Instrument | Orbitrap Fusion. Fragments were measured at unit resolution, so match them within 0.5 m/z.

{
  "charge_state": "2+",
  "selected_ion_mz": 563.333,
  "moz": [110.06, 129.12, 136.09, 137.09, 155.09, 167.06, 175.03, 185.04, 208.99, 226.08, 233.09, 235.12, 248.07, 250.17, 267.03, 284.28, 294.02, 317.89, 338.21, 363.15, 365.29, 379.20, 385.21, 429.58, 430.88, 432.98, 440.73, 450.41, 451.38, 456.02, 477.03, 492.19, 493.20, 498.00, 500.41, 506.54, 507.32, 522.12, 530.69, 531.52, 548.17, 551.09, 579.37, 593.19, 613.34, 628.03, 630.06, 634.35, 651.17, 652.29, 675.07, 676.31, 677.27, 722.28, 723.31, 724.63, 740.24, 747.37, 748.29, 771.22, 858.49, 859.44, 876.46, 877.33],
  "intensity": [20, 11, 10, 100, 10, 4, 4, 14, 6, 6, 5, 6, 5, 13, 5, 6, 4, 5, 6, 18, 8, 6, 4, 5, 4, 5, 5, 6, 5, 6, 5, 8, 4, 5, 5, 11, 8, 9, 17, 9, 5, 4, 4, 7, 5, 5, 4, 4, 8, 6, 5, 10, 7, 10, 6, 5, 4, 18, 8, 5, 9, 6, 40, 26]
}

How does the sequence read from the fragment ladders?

Precursor record: m/z 563.333 | charge 2+ | neutral mass 1124.651 Da.

y series from the C-terminal end, starting value H2O + H+ (19.018):
y? 155.09: +136.07 = a stretch that the mass alone does not identify
y? 226.08: +70.99 = A
y? 363.15: +137.07 = H
y? 492.19: +129.04 = E
y? 676.31: +184.12 = maybe A + L/I, or P + S; order not shown
y? 747.37: +71.06 = A
y? 876.46: +129.09 = E
Gap between the last y ion and the whole peptide (MH+): 249.20 = a stretch that the mass alone does not identify

b series, read from the N-terminus, beginning at a proton (1.007):
b? 250.17: +249.16 = a stretch that the mass alone does not identify
b? 379.20: +129.03 = E
b? 634.35: +255.15 = maybe R + V; order not shown

Result: (249.16 Da)EA(184.12 Da)EHA(136.07 Da), incomplete where a mass is shown.

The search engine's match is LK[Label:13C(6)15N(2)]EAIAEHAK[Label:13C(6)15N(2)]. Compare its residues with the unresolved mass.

LK[Label:13C(6)15N(2)] weighs 249.193, for the gap of 249.16.
IA weighs 184.121, for the gap of 184.12.
K[Label:13C(6)15N(2)] weighs 136.109, for the gap of 136.07.
The whole peptide comes to 1124.652 Da, against 1124.651 measured.

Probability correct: 99%
Fragment ions: 137.09 y1-H2O, 876.46 y8, 877.33 y8 M+1, 110.06 imm(H), 363.15 y3, 747.37 y7, 250.17 b2, 155.09 y1, 676.31 y6, 858.49 y8-H2O, 365.29 y7-H2O++, 492.19 y4, 748.29 y7 M+1, 379.20 b3, 226.08 y2, 233.09 b2-NH3, 634.35 b6